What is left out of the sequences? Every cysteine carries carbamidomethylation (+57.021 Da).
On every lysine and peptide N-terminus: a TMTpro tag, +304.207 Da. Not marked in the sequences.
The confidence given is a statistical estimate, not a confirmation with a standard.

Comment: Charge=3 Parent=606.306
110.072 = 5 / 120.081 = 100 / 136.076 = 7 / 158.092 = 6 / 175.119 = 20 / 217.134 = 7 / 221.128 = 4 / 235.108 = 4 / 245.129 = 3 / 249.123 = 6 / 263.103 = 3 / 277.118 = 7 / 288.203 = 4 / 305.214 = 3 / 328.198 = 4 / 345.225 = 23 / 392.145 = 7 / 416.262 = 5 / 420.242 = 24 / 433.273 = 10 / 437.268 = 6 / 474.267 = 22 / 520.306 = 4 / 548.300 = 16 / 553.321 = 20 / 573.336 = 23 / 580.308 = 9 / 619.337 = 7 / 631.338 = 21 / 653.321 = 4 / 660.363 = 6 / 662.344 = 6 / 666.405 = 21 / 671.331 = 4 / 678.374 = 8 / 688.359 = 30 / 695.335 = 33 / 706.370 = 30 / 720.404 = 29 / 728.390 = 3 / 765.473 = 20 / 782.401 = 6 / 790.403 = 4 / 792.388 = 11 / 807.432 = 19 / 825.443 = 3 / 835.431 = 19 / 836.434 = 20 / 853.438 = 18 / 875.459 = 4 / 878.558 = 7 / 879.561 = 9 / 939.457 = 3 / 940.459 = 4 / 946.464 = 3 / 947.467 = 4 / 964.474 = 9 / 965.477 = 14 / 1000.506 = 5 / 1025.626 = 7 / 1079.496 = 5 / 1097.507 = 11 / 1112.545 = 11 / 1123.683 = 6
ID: DQGTFEDFVEGLR (99%)
Modified residues: only the fixed ones
Formula: C74[13C]7H122N18[15N]2O27
Matched intensity: 57%
Cleavages seen: 11 of 12
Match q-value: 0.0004
Source protein: Calglandulin (MYL4, A0A9F2NPL7)
Residues: 124-136
Species: Python bivittatus
Residues whose order the peaks leave open: G3-T4
Ions assigned:
175.12 y1
288.20 y2
345.23 y3
474.27 y4
573.34 y5
720.40 y6
835.43 y7
964.47 y8
420.24 b1
548.30 b2
706.37 b4
853.44 b5
1097.51 b7
158.09 y1-NH3
328.20 y3-NH3
946.46 y8-H2O
688.36 b4-H2O
1079.50 b7-H2O
520.31 a2
678.37 a4
825.44 a5
221.13 internal TF-CO
235.11 internal DF-CO
249.12 internal TF
263.10 internal DF
277.12 internal FE
392.15 internal FED
120.08 imm F
305.21 cleaved tag

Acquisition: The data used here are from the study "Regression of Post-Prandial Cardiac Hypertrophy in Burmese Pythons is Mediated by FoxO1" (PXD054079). The sample under study is from Python bivittatus. Experimental condition: material: heart ventricle tissue; mixed: pooled feeding timepoints (TMT multiplex). Protein digestion was performed with trypsin. The instrument in this experiment was Q Exactive HF-X. Charge deconvolution was applied to those fragments whose charge was readable.